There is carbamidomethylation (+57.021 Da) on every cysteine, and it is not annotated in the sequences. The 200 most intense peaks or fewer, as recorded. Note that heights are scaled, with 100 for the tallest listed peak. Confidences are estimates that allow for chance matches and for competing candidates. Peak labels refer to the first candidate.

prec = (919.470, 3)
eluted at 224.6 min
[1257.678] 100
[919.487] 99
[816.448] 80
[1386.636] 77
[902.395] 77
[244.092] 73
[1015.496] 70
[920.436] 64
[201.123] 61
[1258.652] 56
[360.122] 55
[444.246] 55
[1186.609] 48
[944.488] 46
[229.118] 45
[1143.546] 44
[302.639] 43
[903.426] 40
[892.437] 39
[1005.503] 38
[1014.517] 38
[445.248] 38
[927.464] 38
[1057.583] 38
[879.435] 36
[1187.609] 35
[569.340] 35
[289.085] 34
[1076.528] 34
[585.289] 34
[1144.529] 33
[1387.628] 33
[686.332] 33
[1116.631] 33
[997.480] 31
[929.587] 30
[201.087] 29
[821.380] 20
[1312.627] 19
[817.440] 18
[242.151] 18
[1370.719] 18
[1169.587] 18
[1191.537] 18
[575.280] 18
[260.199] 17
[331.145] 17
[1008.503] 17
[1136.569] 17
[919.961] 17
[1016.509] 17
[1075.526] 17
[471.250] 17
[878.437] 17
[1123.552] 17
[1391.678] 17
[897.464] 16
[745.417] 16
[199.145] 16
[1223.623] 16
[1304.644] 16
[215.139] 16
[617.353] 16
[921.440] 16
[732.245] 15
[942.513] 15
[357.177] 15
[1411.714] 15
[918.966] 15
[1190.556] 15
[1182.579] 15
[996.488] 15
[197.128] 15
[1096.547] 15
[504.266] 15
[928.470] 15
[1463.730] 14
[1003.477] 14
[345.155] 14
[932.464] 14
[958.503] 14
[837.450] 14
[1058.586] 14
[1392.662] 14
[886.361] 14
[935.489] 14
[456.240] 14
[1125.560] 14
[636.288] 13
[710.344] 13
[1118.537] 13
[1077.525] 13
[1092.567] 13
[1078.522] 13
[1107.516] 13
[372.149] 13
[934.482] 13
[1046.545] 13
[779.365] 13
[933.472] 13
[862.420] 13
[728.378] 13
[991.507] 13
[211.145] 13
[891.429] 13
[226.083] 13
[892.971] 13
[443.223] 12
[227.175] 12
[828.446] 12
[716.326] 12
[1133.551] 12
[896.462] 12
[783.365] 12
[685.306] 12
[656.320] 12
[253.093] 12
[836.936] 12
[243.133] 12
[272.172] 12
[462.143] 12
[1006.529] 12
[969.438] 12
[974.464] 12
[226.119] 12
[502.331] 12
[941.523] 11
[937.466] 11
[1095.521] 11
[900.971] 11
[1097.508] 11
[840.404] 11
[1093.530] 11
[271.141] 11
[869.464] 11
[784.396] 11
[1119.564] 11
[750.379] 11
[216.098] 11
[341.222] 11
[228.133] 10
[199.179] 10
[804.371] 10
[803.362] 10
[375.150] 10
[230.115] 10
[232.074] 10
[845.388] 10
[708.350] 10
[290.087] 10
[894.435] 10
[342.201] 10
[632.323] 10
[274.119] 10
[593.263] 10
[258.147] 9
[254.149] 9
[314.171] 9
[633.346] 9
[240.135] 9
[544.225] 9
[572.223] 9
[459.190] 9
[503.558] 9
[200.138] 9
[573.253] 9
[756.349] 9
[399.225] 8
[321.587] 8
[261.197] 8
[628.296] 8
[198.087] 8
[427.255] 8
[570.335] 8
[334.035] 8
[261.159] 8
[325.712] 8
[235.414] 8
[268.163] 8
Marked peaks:
260.199  y2 +LK
504.266  y4 +DE
617.353  y5 +I
745.417  y6 +Q
816.448  y7 +A
944.488  y8 +Q
1057.583  y9 +L
1186.609  y10 +E
1257.678  y11 +A
399.225  b3 +(+42.01)-KLD
456.240  b4 +G
585.289  b5 +E
686.332  b6 +T
902.395  b8 +TD
1015.496  b9 +L
1143.546  b10 +Q
1386.636  b12 +DQ
750.379  b13(2+) +I
728.378  y6-17
927.464  y8-17
1169.587  y10-17
997.480  b9-18
1125.560  b10-18
685.306  b12-17(2+)
1118.537  b20-17(2+)
314.171  internal IAE
357.177  internal DLQ
372.149  internal QDQ
427.255  internal IAEL
928.470  y8-17 isotope
1058.586  y9 isotope
1187.609  y10 isotope
1387.628  b12 isotope
Peptide: (+42.01)-KLDGETTDLQDQIAELQAQIDELK, probability 99%
Molecular formula: C117H194N30O46 | Calculated mass: 2755.3763 Da | Intensity explained: 29% | Bond coverage: 17 of 23 | Measured neutral mass: 2755.388 Da

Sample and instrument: The sample is from Homo sapiens. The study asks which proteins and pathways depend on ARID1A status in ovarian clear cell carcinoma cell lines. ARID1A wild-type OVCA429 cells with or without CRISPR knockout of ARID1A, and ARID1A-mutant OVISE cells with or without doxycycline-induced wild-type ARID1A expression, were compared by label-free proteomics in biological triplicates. Sample details: strain: OVISE; material: cultured cells; genotype: ARID1A mutant with tet-inducible wild-type ARID1A; treatment: vehicle (DMSO); time: 96 h; medium: RPMI 1640 with 10% fetal calf serum. The proteins had been digested by trypsin. Fragmentation was done with HCD.